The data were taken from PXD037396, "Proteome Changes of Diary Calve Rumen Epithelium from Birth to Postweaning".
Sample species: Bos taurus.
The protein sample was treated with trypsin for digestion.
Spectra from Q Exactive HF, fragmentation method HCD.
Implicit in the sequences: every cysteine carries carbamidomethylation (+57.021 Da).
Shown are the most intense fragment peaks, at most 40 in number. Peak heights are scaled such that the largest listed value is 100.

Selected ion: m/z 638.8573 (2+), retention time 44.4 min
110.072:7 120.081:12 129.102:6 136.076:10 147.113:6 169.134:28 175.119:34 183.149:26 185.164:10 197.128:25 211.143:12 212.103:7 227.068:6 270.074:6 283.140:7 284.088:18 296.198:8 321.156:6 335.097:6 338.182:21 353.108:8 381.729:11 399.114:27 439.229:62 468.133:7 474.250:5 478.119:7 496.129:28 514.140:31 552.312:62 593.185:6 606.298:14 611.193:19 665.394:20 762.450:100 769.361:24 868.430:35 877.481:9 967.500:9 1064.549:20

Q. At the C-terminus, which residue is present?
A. Arginine, symbol R.

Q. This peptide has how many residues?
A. The peptide has 11 residues.

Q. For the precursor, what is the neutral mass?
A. 1275.700 Da = 2 × (m/z − 1.00728).

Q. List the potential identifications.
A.
* LVPVVYASWSR - almost certain, 99%

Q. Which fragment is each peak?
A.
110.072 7 unassigned
120.081 12 unassigned
129.102 6 unassigned
136.076 10 imm Y
147.113 6 unassigned
169.134 28 unassigned
175.119 34 y_1
183.149 26 unassigned
185.164 10 a_2
197.128 25 unassigned
211.143 12 unassigned
212.103 7 unassigned
227.068 6 unassigned
270.074 6 unassigned
283.140 7 unassigned
284.088 18 unassigned
296.198 8 VPV internal
321.156 6 unassigned
335.097 6 unassigned
338.182 21 unassigned
353.108 8 unassigned
381.729 11 unassigned
399.114 27 unassigned
439.229 62 unassigned
468.133 7 unassigned
474.250 5 unassigned
478.119 7 unassigned
496.129 28 unassigned
514.140 31 unassigned
552.312 62 unassigned
593.185 6 unassigned
606.298 14 y_5
611.193 19 unassigned
665.394 20 unassigned
762.450 100 unassigned
769.361 24 y_6
868.430 35 y_7
877.481 9 unassigned
967.500 9 y_8
1064.549 20 y_9

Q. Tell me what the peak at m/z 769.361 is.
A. m/z 769.361 is identified as y_6, representing the last 6 residues (YASWSR), charge 1+.